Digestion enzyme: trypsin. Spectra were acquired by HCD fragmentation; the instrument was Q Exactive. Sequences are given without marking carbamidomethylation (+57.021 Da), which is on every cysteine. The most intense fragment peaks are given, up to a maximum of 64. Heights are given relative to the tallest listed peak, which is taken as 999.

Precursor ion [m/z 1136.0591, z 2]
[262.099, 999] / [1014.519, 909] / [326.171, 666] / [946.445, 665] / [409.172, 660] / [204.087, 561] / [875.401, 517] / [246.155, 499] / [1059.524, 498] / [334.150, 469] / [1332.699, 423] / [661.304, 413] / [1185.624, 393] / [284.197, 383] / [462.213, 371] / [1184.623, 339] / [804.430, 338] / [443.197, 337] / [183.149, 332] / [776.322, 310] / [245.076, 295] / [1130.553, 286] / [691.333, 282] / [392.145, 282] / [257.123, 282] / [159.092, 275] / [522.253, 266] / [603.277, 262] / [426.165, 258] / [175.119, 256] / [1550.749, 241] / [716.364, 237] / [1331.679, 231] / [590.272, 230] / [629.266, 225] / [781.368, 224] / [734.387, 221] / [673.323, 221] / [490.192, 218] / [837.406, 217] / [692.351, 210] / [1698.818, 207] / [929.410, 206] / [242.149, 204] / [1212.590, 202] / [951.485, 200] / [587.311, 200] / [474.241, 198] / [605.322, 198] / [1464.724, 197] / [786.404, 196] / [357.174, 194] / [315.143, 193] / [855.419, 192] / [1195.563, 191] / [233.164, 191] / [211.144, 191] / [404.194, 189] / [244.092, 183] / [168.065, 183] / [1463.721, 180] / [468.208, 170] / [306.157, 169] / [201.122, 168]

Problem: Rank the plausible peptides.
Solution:
1. FWQQADVAIAQGTYGLLFNE: high, 99%

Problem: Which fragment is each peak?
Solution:
y2 262.099
b8 946.445
y3 409.172
b7 875.401
b9 1059.524
b2 334.150
b5 661.304
internal VAI 284.197
b3 462.213
b6 776.322
y2-NH3 245.076
b10 1130.553
y3-NH3 392.145
internal QQ 257.123
W immonium 159.092
y4 522.253
b4 590.272
y7-H2O 837.406
y6 692.351
b8-NH3 929.410
y11 1212.590
internal ADVA 357.174
internal WQ 315.143
y7 855.419
y11-NH3 1195.563
y2-H2O 244.092
a2 306.157

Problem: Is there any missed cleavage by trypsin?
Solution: None were missed.

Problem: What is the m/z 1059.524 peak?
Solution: m/z 1059.524 corresponds to b9, i.e. the first 9 residues (FWQQADVAI), charge 1+.

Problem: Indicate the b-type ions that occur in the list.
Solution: b2, b3, b4, b5, b6, b7, b8, b9 and b10.

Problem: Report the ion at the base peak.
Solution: At m/z 262.099 the ion is y2, which denotes the last 2 residues (NE), charge 1+.